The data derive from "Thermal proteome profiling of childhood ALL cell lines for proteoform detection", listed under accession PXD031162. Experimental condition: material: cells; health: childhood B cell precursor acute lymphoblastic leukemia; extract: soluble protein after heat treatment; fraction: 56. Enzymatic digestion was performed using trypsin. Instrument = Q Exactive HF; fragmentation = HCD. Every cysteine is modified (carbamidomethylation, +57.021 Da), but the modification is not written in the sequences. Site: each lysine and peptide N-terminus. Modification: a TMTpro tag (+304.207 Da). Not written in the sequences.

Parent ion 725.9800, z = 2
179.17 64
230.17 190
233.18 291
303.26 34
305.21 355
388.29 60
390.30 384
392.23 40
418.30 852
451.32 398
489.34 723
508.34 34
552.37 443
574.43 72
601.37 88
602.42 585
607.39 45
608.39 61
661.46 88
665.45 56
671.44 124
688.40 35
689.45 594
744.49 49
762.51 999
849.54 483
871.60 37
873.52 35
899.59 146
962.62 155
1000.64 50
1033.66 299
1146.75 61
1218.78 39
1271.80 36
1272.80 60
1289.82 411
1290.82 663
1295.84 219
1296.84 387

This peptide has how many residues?
8 residues long.

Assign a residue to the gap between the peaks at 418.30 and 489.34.
They sit 71.04 apart, and that matches alanine (A) (residue mass 71.04).

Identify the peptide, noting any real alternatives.
1. IALSPITK (0.99)

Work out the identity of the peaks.
- y1 +K, 451.32
- y2 +T, 552.37
- y3 +I, 665.45
- y4 +P, 762.51
- y5 +S, 849.54
- y6 +L, 962.62
- y7 +A, 1033.66
- b1 +I, 418.30
- b2 +A, 489.34
- b3 +L, 602.42
- b4 +S, 689.45
- b6 +PI, 899.59
- b7 +T, 1000.64
- y4-H2O, 744.49
- b4-H2O, 671.44
- a1, 390.30
- a3, 574.43
- a4, 661.46
- a6, 871.60
- intact tag, 305.21

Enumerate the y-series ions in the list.
y1, y2, y3, y4, y5, y6 and y7.

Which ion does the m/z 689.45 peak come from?
At m/z 689.45 the ion is b4, which denotes the first 4 residues (IALS), charge 1+.